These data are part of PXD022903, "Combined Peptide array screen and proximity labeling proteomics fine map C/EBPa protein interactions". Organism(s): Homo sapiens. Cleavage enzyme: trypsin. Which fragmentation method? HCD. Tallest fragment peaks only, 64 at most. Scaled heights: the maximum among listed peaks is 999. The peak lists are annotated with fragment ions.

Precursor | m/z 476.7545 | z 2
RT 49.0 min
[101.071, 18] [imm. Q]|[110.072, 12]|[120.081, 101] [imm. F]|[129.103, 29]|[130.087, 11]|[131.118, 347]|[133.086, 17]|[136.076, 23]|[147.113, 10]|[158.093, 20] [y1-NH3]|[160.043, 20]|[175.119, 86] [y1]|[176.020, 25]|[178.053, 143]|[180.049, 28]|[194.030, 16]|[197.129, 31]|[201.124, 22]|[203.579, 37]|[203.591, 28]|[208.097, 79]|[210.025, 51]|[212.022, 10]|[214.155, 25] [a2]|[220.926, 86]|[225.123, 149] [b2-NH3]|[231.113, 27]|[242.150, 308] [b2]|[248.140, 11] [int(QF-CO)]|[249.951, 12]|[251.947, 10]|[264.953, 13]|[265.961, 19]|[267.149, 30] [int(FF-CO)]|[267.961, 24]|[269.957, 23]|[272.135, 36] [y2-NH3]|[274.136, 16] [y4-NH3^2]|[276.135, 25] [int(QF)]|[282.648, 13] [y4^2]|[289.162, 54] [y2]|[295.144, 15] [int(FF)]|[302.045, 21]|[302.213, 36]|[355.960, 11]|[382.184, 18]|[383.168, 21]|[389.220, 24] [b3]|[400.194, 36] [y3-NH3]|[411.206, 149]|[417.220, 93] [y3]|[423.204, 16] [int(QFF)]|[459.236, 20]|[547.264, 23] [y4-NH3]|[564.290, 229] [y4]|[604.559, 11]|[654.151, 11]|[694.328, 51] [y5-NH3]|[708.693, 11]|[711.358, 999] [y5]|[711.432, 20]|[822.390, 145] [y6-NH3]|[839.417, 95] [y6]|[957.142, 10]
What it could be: {"LQFFQNR": 0.99}
PTMs: none | Calculated monoisotopic mass: 951.4926 Da | Cleavages seen: 6 of 6 | Residues whose order the peaks leave open: none